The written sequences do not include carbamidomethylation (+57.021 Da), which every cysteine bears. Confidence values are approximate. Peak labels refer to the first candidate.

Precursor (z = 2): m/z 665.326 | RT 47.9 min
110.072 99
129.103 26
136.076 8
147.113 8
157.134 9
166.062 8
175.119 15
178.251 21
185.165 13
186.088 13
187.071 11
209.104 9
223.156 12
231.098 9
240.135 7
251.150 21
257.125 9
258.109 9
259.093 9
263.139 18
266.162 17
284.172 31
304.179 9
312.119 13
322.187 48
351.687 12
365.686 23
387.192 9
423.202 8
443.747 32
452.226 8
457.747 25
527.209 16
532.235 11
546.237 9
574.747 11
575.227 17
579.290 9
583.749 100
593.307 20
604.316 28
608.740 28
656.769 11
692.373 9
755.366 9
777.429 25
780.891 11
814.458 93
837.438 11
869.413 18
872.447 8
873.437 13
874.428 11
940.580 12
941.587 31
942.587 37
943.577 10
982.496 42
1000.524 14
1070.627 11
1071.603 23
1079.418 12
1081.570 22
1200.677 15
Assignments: 175.119: y1 +R, 604.316: y5, 814.458: y7 +PL, 1000.524: y9 +GE, 259.093: b2 +EE, 312.119: b3-H2O, 231.098: a2
Sequence: EEAGEPLFANPR
Estimated confidence: strong, 90%
Mods: none
Elemental formula: C58H88N16O20
Calculated monoisotopic mass: 1328.6361 Da
Matched intensity: 14%
Bonds covered: 5 of 11
Precursor neutral mass: 1328.637 Da
Order taken from the database: G4-E5, P6-L7, F8-P11

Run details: The biological material was derived from Moorella thermoacetica ATCC 39073. Conditions of this sample: strain: ATCC 39073. Cleaved with trypsin. MS/MS on Orbitrap Fusion Lumos, fragmentation by HCD.